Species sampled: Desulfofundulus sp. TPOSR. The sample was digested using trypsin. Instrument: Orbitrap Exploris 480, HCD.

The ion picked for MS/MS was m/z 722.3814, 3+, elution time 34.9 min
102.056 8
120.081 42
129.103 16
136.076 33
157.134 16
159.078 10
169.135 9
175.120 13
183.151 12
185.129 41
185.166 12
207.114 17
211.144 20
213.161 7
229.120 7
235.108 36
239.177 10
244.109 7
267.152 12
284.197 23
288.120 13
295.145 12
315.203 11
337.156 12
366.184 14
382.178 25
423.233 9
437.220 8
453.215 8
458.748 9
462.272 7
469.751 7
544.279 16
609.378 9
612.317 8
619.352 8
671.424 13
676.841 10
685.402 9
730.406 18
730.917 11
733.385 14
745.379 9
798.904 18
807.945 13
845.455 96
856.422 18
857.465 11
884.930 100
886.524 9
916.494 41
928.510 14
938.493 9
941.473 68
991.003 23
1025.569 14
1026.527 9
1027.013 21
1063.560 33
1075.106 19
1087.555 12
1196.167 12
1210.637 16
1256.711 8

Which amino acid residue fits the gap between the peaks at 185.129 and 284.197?
The gap amounts to 99.068; the matching residue is valine (V) at residue mass 99.068.

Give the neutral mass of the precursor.
2164.122 Da, i.e. (m/z − 1.00728) × 3.

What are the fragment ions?
102.056 [imm(E)] | 157.134 [a2] | 175.120 [y1] | 185.129 [b2] | 284.197 [b3] | 469.751 [y8 2+] | 612.317 [y11 2+] | 676.841 [y12 2+] | 733.385 [y13 2+] | 798.904 [y14 2+] | 856.422 [y15 2+] | 884.930 [y16 2+] | 938.493 [y8] | 941.473 [y17 2+] | 991.003 [y18 2+] | 1026.527 [y19 2+]

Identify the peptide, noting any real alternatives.
IAVLGDMLELGDEAQAAHRR
Confidence: high, 99%
Not ruled out: n/a
Probable second peptide in the scan: YAFFAPANTFPAK, 2+, precursor 722.87. Ions: 235.108 [b2] | 315.203 [y3] | 382.178 [b3] | 462.272 [y4] | 845.455 [y8] | 916.494 [y9] | 1063.560 [y10] | 1210.637 [y11]